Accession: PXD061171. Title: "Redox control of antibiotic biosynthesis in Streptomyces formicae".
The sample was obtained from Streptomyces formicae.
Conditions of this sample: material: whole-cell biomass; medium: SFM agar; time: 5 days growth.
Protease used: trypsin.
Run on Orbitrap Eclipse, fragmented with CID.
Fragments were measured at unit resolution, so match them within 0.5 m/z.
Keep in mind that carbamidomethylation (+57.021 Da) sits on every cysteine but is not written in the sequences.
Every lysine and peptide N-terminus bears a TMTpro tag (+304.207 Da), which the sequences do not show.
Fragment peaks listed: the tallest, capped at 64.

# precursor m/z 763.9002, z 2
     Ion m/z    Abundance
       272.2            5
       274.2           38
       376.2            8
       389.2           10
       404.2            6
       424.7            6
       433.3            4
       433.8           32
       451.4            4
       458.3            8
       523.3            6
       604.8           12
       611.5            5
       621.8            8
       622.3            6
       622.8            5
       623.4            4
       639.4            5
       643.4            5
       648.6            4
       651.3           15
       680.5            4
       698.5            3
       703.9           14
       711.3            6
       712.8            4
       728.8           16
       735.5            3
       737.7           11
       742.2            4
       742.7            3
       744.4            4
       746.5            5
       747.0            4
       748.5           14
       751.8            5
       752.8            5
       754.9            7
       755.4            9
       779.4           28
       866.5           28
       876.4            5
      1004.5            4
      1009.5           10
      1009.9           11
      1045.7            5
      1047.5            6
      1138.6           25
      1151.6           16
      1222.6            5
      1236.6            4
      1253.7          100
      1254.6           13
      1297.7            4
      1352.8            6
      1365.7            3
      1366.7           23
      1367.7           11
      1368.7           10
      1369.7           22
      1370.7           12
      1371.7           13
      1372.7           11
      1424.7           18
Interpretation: AFQQPFDDVR [99%]
PTMs: only the fixed ones
Molecular formula: C63[13C]7H104N16[15N]2O20
Precursor error: +0.6 ppm
Intensity explained: 41%
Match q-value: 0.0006
From protein: Uracil-DNA glycosylase (ung, A0A291Q3C2)
Protein positions: 52-61
Taxon: Streptomyces formicae
Observed mass: 1525.786 Da
Ion assignments:
y2	274.2
b1	376.2
y3	389.2
b2	523.3
y5 or b3	651.3
y6	748.5
parent-H2O++	754.9
b4	779.4
y8	1004.5
b7	1138.6
y9	1151.6
b8-NH3	1236.6
b8	1253.7
b8 isotope	1254.6
b9	1352.8